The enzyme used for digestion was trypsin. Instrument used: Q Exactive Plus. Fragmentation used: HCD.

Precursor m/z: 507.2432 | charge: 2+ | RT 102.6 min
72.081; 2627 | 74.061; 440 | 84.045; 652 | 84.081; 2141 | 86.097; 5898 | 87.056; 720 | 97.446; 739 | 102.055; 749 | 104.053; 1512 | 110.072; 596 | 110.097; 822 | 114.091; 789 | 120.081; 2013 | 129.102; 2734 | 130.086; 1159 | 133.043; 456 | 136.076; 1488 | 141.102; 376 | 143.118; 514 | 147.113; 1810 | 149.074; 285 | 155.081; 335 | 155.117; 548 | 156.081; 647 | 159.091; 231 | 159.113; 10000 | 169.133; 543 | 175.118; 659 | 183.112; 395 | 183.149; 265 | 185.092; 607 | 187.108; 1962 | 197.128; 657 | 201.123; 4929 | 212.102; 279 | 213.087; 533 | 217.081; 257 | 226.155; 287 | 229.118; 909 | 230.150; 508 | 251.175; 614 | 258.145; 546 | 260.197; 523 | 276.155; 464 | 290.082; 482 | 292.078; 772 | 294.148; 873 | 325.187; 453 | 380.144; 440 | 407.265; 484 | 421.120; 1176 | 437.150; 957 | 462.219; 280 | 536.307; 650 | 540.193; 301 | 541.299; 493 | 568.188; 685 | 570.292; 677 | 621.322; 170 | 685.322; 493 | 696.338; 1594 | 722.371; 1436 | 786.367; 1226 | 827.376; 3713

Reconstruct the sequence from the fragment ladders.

The precursor, m/z 507.2432 with charge state 2+, has neutral mass 1012.472 Da.

In the y series, reading runs from the C-terminus and begins at water plus a proton (19.018):
y1 147.113: +128.095 = K
y2 260.197: +113.084 = L/I
y3 407.265: +147.068 = F
y4 536.307: +129.042 = E
y5 696.338: +160.031 = C(+57.02)
y6 827.376: +131.038 = M
Last y ion to MH+: 186.10 = a mass that would fit S + V

From these steps alone: {186.10}MC[+57.0215]EFLK. Read L as L or I.

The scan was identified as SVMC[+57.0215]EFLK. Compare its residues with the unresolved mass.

186.10: SV, 186.100 by calculation
Its calculated mass is 1012.472 Da, and the precursor gives 1012.472.

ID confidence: 0.99
Assignments: 159.11 -> a2, 86.10 -> Imm-L/I, 827.38 -> y6, 129.10 -> y1-H2O, 72.08 -> Imm-V, 84.08 -> Imm-K-NH3, 120.08 -> Imm-F, 187.11 -> b2, 147.11 -> y1, 696.34 -> y5, 104.05 -> Imm-M, 421.12 -> int(MC[+57.0215]E), 130.09 -> y1-NH3, 437.15 -> int(C[+57.0215]EF), 292.08 -> int(MC[+57.0215]), 102.06 -> Imm-E, 568.19 -> int(MC[+57.0215]EF), 84.05 -> Imm-E-H2O, 536.31 -> y4, 260.20 -> y2, 407.27 -> y3, 290.08 -> int(C[+57.0215]E), 133.04 -> Imm-C(cam)